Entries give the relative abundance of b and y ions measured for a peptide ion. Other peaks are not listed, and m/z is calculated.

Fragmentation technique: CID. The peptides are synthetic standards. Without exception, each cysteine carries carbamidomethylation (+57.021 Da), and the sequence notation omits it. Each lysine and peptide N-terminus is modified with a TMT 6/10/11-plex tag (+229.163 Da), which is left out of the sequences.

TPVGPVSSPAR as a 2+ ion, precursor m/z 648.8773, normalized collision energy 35
259.14 3 y5^2+
331.22 34 b1
343.21 2 y3
430.24 2 y4
483.77 2 y10^2+
517.27 3 y5
527.34 8 b3
584.36 8 b4
616.34 2 y6
713.39 9 y7
770.42 18 y8
780.48 7 b6
867.51 4 b7
869.48 4 y9
954.55 8 b8
966.54 100 y10
1122.64 5 b10

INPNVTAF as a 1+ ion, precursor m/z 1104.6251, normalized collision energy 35
343.25 7 b1
457.30 31 b2
554.35 3 b3
648.34 5 y6
668.39 30 b4
762.38 5 y7
767.46 64 b5
868.51 74 b6
939.55 100 b7

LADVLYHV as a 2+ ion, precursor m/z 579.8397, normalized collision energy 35
255.15 30 y2
343.25 2 b1
414.29 2 b2
418.21 11 y3
521.30 56 b7^2+
529.32 30 b3
531.29 29 y4
628.39 13 b4
630.36 17 y5
741.47 50 b5
816.43 1 y7
904.53 100 b6

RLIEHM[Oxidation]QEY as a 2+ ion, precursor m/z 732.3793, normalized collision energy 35
577.32 50 b7^2+
612.44 25 b3
641.84 100 b8^2+
723.28 100 y5
741.48 75 b4
878.54 50 b5

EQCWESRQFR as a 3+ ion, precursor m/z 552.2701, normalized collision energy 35
175.12 9 y1
225.63 1 y3^2+
303.68 3 y4^2+
322.19 7 y2
347.19 100 y5^2+
359.21 11 b1
411.71 3 y6^2+
450.25 16 y3
487.27 26 b2
504.75 13 y7^2+
584.77 4 y8^2+
603.28 19 b7^2+
606.35 2 y4
647.30 47 b3
648.80 32 y9^2+
667.31 25 b8^2+
693.38 3 y5
740.85 33 b9^2+
822.42 1 y6
833.38 17 b4
962.42 34 b5
1049.46 2 b6

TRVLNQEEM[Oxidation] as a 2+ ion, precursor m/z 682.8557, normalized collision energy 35
295.10 1 y2
331.22 1 b1
407.26 3 b5^2+
471.29 6 b6^2+
487.32 3 b2
535.81 41 b7^2+
552.20 2 y4
586.39 25 b3
600.33 100 b8^2+
666.24 3 y5
699.47 7 b4
779.32 1 y6
813.51 6 b5
941.57 6 b6
1034.49 1 y8
1070.62 9 b7
1199.66 9 b8

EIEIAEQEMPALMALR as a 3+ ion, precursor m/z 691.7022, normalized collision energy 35
288.20 4 y2
359.21 9 b1
386.23 21 y7^2+
451.75 7 y8^2+
472.30 1 b2
490.28 16 y4
580.30 6 y10^2+
601.34 10 b3
603.36 7 y5
644.82 9 y11^2+
674.40 34 y6
680.34 13 y12^2+
714.42 22 b4
736.88 4 y13^2+
771.45 100 y7
785.46 31 b5
902.50 28 y8
914.50 24 b6
1031.54 10 y9
1042.56 3 b7
1159.60 3 y10
1171.60 7 b8
1302.64 9 b9

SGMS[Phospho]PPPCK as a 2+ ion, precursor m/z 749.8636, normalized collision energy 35
317.20 2 b1
374.22 2 b2
376.28 7 y1
497.74 4 y6^2+
505.26 4 b3
633.36 8 y3
672.26 9 b4
730.41 5 y4
827.46 100 y5
994.46 1 y6
1123.45 1 b8

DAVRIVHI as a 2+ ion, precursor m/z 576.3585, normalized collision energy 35
269.16 10 y2
336.21 6 b4^2+
345.20 12 b1
368.23 2 y3
392.75 4 b5^2+
416.23 3 b2
442.28 6 b6^2+
481.31 4 y4
510.81 100 b7^2+
515.30 4 b3
637.41 2 y5
671.40 4 b4
736.48 3 y6
784.49 2 b5
807.52 14 y7
883.56 9 b6